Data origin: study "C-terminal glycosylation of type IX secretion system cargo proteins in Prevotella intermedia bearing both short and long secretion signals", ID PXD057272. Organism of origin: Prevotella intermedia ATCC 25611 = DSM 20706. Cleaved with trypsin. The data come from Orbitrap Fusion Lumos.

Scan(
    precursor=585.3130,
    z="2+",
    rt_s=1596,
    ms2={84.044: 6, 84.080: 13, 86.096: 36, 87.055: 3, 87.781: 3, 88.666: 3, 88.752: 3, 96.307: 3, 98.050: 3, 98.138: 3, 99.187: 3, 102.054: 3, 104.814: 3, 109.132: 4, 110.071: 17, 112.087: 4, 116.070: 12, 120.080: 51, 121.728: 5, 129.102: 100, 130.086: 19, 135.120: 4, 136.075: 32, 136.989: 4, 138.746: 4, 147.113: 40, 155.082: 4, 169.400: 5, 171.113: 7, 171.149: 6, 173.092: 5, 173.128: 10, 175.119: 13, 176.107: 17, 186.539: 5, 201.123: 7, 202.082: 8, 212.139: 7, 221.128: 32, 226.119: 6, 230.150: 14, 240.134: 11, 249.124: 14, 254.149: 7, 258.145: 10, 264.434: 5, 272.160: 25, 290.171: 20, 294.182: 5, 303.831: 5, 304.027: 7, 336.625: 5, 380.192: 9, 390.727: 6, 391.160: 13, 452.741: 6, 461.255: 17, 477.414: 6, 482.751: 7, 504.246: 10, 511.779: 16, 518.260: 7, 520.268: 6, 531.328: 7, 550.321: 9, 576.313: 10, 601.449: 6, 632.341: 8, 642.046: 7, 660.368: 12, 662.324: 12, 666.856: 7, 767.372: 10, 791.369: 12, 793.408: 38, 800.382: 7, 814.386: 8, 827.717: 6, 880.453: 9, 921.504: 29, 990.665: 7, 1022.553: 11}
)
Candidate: FTKNEFIE(me)K
Confidence: strong, 90%
Mods: methylation on E8
Molecular formula: C55H84N12O16
Theoretical neutral mass: 1168.6128 Da
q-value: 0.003
Residues the ladder does not order: N4-E5
Interpreted peaks:
147.11 → y1
290.17 → y2
550.32 → y4
793.41 → y6
921.50 → y7
461.26 → y7 2+
1022.55 → y8
511.78 → y8 2+
249.12 → b2
767.37 → b6
880.45 → b7
129.10 → y1-H2O
130.09 → y1-NH3
272.16 → y2-H2O
452.74 → y7-NH3 2+
221.13 → a2
576.31 → p-H2O 2+
212.14 → internal TK-H2O
230.15 → internal TK
391.16 → internal NEF
504.25 → internal NEFI
84.04 → imm(E-H2O)
84.08 → imm(K-NH3)
86.10 → imm(L/I)
87.06 → imm(N)
102.05 → imm(E)
120.08 → imm(F)